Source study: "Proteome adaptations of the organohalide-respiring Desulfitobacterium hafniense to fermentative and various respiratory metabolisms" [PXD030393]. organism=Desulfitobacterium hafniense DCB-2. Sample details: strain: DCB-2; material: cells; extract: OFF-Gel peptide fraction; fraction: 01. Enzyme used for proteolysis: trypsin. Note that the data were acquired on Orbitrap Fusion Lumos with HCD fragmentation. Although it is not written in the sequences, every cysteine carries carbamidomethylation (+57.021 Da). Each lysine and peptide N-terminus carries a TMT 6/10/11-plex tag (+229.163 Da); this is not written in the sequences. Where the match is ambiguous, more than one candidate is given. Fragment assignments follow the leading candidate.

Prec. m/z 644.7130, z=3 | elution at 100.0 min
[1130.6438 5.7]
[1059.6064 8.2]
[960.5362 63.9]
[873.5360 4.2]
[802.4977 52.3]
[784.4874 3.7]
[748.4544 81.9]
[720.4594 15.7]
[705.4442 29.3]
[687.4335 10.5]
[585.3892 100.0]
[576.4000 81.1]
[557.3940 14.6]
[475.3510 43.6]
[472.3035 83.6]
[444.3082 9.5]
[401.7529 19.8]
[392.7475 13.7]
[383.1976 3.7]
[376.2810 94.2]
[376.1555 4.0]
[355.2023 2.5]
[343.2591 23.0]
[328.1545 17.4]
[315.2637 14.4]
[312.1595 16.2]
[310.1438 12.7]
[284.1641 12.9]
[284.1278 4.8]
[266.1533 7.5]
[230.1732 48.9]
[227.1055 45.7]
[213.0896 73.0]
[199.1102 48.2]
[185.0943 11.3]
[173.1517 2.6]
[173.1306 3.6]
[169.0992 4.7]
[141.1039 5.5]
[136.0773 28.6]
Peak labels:
* 376.2810 = y1
* 475.3510 = y2
* 576.4000 = y3
* 705.4442 = y4
* 802.4977 = y5
* 401.7529 = y5^2+
* 873.5360 = y6
* 343.2591 = b1
* 472.3035 = b2
* 585.3892 = b3
* 748.4544 = b4
* 960.5362 = b6
* 1059.6064 = b7
* 1130.6438 = b8
* 687.4335 = y4-H2O
* 784.4874 = y5-H2O
* 392.7475 = y5-H2O^2+
* 315.2637 = a1
* 444.3082 = a2
* 557.3940 = a3
* 720.4594 = a4
* 141.1039 = int(AP-CO)
* 169.0992 = int(AP)
* 185.0943 = int(PD-CO)
* 199.1102 = int(PE-CO)
* 213.0896 = int(PD)
* 227.1055 = int(PE)
* 310.1438 = int(PET-H2O)
* 312.1595 = int(PDV)
* 328.1545 = int(PET)
* 376.1555 = int(YPD)
* 383.1976 = int(PDVA)
* 136.0773 = imm(Y)
* 230.1732 = whole tag
Possible identities:
* IELYPDVAPETVK (prob. 0.99)
Molecular formula: C84[13C]8H148N16[15N]2O26; Theoretical neutral mass: 1931.1021 Da; Matched intensity: 97%; Protein match: Peptidyl-prolyl cis-trans isomerase (Dhaf_2997, B8FYU7)